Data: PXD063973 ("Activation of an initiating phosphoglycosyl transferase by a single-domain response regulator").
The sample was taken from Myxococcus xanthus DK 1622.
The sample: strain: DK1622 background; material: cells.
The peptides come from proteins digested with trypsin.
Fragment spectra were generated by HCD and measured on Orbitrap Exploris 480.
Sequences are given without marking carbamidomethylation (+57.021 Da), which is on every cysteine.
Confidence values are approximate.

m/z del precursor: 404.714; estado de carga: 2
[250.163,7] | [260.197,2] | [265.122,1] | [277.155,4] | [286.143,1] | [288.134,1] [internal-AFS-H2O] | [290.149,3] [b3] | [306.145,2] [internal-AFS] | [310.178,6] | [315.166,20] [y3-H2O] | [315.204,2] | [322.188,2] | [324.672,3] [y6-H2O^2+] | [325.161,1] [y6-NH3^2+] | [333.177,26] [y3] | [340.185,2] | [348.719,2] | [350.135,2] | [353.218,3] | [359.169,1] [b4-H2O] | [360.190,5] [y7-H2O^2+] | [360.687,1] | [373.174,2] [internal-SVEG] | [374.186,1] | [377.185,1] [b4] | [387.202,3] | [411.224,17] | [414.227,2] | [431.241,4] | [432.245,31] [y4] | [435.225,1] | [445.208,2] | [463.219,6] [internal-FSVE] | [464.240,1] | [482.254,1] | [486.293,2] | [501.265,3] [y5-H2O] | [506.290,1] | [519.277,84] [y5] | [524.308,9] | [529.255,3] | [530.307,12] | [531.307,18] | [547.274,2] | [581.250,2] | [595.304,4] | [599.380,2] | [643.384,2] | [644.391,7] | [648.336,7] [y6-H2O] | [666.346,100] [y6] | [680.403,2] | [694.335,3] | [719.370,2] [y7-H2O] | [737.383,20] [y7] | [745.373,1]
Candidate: AAFSVEGK 99%
Formula: C36H57N9O12
Bond coverage: 5 of 7
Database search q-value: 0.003
Organism: Myxococcus xanthus
Termini: one end was not made by the enzyme
Order taken from the database: E6-K8